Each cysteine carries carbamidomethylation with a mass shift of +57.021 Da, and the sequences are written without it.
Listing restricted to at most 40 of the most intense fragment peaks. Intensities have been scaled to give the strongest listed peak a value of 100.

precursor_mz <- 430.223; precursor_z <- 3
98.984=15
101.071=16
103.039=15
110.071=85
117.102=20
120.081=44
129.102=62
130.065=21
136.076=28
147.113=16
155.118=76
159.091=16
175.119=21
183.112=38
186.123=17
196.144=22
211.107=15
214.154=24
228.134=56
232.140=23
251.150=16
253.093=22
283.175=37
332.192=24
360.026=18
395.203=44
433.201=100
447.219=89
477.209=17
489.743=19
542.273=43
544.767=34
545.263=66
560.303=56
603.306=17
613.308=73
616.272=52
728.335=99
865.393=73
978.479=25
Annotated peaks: y1+ = 147.113, y3+ = 332.192, y4+ = 447.219, y5+ = 560.303, b2+ = 186.123, b5+ = 616.272, y1-H2O+ = 129.102, immonium Q = 101.071, immonium W = 159.091
Candidate: KGDEWILN(+0.98)GQK
Certainty: 50%
Other contenders: KGDEWIIN(+0.98)GQK (prob. 50%)

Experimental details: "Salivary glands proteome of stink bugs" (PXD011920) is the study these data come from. Comparative proteomics of salivary glands from two phytophagous stink bugs, the invasive brown marmorated stink bug and the native southern green stink bug, to characterise salivary proteins potentially involved in plant-insect interactions. Salivary glands were dissected from mature females of each species and analysed by LC-MS/MS. Salivary glands of four mature females per species dissected, sonicated in extraction buffer, centrifuged; reduced, alkylated, 2D Clean-Up Kit, in-solution trypsin digestion; nanoLC-ESI Q Exactive Plus, positive mode. Sample conditions: material: salivary glands (mature females); extract: soluble protein, trypsin digest. The sample was digested using trypsin. The instrument used was Q Exactive Plus.